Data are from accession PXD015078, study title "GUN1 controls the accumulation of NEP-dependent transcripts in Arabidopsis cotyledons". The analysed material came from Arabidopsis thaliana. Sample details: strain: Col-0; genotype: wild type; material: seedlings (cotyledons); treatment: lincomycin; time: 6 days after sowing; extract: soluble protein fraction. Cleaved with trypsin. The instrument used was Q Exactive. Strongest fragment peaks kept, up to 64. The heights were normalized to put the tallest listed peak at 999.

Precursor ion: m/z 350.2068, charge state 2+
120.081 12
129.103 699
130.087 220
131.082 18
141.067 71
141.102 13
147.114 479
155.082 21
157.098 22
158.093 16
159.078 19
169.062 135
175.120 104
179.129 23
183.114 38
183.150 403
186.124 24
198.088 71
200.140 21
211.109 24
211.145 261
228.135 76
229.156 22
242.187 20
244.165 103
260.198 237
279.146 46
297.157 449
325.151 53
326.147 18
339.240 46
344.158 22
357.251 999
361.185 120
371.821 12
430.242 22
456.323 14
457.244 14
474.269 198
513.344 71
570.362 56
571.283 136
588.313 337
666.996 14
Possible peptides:
  EGGVPLK | 99%
Formula: C31H54N8O10
Calculated monoisotopic mass: 698.3963 Da
Bond coverage: 6 of 6
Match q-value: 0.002
Measured neutral mass: 698.399 Da
Order not fixed by the main ion series: none
Ion assignments:
120.081 12 none
129.103 699 y1-H2O
130.087 220 y1-NH3
131.082 18 none
141.067 71 none
141.102 13 none
147.114 479 y1
155.082 21 none
157.098 22 none
158.093 16 none
159.078 19 a2
169.062 135 b2-H2O
175.120 104 none
179.129 23 none
183.114 38 none
183.150 403 none
186.124 24 none
198.088 71 none
200.140 21 none
211.109 24 none
211.145 261 none
228.135 76 none
229.156 22 none
242.187 20 y2-H2O
244.165 103 none
260.198 237 y2
279.146 46 none
297.157 449 none
325.151 53 b4-H2O
326.147 18 none
339.240 46 y3-H2O
344.158 22 none
357.251 999 y3
361.185 120 none
371.821 12 none
430.242 22 none
456.323 14 y4
457.244 14 none
474.269 198 none
513.344 71 y5
570.362 56 y6
571.283 136 none
588.313 337 none
666.996 14 none